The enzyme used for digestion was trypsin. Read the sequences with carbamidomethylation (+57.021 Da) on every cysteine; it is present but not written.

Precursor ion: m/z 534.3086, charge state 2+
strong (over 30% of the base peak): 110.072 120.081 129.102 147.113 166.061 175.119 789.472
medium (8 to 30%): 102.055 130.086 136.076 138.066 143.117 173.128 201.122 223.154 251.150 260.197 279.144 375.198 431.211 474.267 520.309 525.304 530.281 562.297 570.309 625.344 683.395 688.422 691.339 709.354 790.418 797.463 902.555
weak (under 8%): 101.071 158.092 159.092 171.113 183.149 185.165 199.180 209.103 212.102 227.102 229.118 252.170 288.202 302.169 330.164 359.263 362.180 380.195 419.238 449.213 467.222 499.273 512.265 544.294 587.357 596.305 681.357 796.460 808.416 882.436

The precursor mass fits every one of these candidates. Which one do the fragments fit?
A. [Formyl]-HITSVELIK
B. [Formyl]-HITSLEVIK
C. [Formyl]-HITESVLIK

It is B, [Formyl]-HITSLEVIK.

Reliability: highly likely
Fragment assignments: 147.11 [y1] | 260.20 [y2] | 359.26 [y3] | 688.42 [y6] | 789.47 [y7] | 902.56 [y8] | 166.06 [b1] | 279.14 [b2] | 380.20 [b3] | 467.22 [b4] | 709.35 [b6] | 808.42 [b7] | 129.10 [y1-H2O] | 130.09 [y1-NH3] | 362.18 [b3-H2O] | 449.21 [b4-H2O] | 562.30 [b5-H2O] | 691.34 [b6-H2O] | 790.42 [b7-H2O] | 138.07 [a1] | 251.15 [a2] | 681.36 [a6] | 525.30 [prec-H2O²⁺] | 173.13 [internal SL-CO] | 201.12 [internal SL] | 229.12 [internal EV] | 302.17 [internal ITS] | 330.16 [internal SLE] | 431.21 [internal TSLE] | 102.06 [immonium E] | 110.07 [immonium H]